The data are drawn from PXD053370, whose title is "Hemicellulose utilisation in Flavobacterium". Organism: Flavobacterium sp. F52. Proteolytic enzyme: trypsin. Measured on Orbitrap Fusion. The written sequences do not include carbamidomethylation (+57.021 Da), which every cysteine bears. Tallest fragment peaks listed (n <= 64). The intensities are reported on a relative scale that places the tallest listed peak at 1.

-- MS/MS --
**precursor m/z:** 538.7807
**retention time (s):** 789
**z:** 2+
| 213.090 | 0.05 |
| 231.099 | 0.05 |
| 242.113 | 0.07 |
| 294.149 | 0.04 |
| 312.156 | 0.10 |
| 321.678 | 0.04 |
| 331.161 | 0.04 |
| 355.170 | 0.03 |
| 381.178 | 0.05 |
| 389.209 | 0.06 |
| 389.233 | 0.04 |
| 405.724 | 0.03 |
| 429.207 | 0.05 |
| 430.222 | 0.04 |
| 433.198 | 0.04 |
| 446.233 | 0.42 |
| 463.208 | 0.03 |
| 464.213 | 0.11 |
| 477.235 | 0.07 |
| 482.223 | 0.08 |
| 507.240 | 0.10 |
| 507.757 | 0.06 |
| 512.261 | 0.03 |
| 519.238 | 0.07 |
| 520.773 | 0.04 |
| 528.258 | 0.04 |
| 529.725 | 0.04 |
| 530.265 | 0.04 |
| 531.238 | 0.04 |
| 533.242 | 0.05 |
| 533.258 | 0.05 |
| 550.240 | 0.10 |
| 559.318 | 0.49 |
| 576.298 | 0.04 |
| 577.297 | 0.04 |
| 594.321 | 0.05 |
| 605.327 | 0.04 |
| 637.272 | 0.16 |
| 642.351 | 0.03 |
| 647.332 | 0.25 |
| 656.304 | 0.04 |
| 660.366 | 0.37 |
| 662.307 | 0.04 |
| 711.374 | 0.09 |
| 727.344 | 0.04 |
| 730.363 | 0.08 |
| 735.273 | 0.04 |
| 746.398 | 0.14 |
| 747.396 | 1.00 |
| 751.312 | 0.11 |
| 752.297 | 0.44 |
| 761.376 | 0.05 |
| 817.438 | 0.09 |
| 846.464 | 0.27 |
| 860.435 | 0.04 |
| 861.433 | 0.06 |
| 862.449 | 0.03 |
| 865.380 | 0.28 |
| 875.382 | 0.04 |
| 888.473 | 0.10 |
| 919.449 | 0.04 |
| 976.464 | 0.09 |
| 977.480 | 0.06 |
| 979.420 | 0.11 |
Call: TSAAVAVTDNK (90%)
PTMs: none | Calculated monoisotopic mass: 1075.5510 Da | Error: -3.8 ppm | Explained intensity: 13% | Bonds covered: 6 of 10
Ions assigned:
b3-H2O: 242.113
b4: 331.161
b5: 430.222
y4: 477.235
prec-NH3++: 530.265
y5: 576.298
y6: 647.332
y7: 746.398
y8: 817.438
y9: 888.473
Probably mixed in: ETVSTIGNQK [z=2] - y3 389.209, y4 446.233, y5 559.318, y6 660.366, y7 747.396, y8 846.464